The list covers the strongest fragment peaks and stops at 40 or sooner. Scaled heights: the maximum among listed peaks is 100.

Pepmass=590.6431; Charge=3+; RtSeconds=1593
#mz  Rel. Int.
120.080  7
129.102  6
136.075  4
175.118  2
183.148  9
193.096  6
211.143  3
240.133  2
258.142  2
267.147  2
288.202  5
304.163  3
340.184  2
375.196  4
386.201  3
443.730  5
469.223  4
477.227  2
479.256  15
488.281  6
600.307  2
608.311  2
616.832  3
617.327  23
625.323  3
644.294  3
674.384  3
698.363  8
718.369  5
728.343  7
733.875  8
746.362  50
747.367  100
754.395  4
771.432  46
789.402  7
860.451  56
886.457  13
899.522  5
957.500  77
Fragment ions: 674.384 [y6], 771.432 [y7 +P], 899.522 [y8 +K], 616.832 [y11²⁺ +GFE], 698.363 [y12²⁺ +Y], 733.875 [y13²⁺ +A], 304.163 [b3 +GVF], 375.196 [b4 +A], 258.142 [y2-NH3], 386.201 [y3-NH3], 754.395 [y7-NH3], 608.311 [y11-NH3²⁺], 129.102 [a2], 625.323 [internal-PSAIQQ], 120.080 [F immonium], 136.075 [Y immonium]
Potential peptides:
* GVFAYGFEKPSAIQQK [90%]
Mods: none | Elemental formula: C83H124N20O23 | Monoisotopic mass: 1768.9148 Da | Intensity explained: 21% | Bond coverage: 6 of 15 | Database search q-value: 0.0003

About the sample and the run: Material from Polytomella sp. SAG 198.80 was analysed. Recorded for this sample: strain: SAG 198.80; material: cells; medium: HBP medium with butyrate (1 gC/L); time: exponential growth phase. The proteins had been digested by trypsin. MS instrument: Q Exactive HF.